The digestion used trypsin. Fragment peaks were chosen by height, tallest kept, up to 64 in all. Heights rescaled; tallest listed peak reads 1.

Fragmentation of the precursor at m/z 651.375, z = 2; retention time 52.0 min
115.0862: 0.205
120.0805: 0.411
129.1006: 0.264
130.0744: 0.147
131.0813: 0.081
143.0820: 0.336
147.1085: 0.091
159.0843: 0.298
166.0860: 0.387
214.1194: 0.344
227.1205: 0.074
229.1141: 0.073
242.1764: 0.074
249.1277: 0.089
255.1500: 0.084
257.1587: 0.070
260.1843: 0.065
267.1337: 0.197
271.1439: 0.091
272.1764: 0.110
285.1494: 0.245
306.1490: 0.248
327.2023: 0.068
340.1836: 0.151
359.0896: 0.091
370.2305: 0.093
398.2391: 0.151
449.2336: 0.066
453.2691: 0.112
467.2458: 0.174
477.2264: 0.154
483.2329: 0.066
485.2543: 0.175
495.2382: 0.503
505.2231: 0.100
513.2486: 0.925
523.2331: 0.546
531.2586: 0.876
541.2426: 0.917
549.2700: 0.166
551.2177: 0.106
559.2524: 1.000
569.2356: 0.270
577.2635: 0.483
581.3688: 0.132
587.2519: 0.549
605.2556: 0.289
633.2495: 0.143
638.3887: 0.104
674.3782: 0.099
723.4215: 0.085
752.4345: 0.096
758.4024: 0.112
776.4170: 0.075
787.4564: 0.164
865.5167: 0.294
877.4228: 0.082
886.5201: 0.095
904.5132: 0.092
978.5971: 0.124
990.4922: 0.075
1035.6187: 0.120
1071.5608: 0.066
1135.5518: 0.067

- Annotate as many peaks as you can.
  166.09: y1
267.13: y2
776.42: y7
904.51: y8
143.08: b2
214.12: b3
398.24: b5
752.43: b8
865.52: b9
978.60: b10
1035.62: b11
758.40: y7-H2O
115.09: a2
327.20: AAAL internal
340.18: PEL internal
453.27: PELL internal
120.08: Imm-F

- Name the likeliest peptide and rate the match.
  AAAALKPELLGTF
Confidence: 99%

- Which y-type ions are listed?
  y1, y2, y7 and y8.

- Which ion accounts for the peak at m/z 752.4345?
  What appears at m/z 752.4345 is b8, namely the first 8 residues (AAAALKPE), charge 1+.